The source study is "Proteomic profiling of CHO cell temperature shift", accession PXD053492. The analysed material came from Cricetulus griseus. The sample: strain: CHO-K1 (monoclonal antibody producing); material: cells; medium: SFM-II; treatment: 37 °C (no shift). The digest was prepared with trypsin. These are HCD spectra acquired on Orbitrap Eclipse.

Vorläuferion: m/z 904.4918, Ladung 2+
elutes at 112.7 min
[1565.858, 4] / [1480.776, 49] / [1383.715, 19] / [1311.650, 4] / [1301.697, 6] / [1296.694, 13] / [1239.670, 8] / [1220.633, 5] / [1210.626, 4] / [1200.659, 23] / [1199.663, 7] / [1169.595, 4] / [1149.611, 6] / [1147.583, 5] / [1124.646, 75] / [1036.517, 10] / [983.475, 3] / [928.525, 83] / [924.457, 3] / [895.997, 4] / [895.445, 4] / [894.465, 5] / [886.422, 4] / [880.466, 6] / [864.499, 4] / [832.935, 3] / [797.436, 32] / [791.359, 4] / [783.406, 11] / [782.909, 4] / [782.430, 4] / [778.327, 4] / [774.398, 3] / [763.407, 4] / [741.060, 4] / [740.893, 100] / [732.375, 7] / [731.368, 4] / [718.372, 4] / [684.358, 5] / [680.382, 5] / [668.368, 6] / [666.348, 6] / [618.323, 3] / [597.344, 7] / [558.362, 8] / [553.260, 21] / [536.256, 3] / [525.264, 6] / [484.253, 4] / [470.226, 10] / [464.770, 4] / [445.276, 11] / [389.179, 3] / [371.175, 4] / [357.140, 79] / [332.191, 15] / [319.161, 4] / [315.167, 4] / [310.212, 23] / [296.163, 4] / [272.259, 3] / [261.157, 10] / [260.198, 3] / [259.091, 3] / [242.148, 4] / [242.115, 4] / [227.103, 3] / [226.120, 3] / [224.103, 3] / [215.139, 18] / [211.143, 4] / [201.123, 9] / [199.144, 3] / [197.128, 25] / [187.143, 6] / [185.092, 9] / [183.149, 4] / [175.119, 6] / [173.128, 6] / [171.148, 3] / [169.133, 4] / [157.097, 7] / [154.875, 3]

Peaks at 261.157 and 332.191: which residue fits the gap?
Gap: 71.034 | Match: alanine (A) | Residue mass: 71.037

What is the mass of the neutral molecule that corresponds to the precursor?
From (m/z − 1.00728) × 2 we get 1806.969 Da.

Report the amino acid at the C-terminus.
It is lysine (K).

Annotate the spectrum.
y2 at 261.16, y3 at 332.19, y4 at 445.28, y5 at 558.36, y8 at 928.53, y8 2+ at 464.77, y10 at 1124.65, y11 at 1239.67, y12 at 1296.69, y13 at 1383.72, y14 at 1480.78, y14 2+ at 740.89, y15 2+ at 797.44, b2 at 215.14, b7 at 684.36, b9 at 880.47, y3-NH3 at 315.17, y14-NH3 2+ at 732.38, b2-H2O at 197.13, b3-H2O at 310.21, b7-H2O at 666.35, b8-H2O at 763.41, a2 at 187.14, precursor-NH3 2+ at 896.00, int PS-CO at 157.10, int LP-CO at 183.15, int PS at 185.09, int LP at 211.14, int PSG-H2O at 224.10, int PSG at 242.12, int PSGD at 357.14, int PC(cam)L at 371.18, int PSGDPV at 553.26, int PC(cam)LLL at 597.34, int PVPC(cam)LL at 680.38

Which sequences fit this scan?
{"LTLPSGDPVPC(cam)LLLANK": 0.90}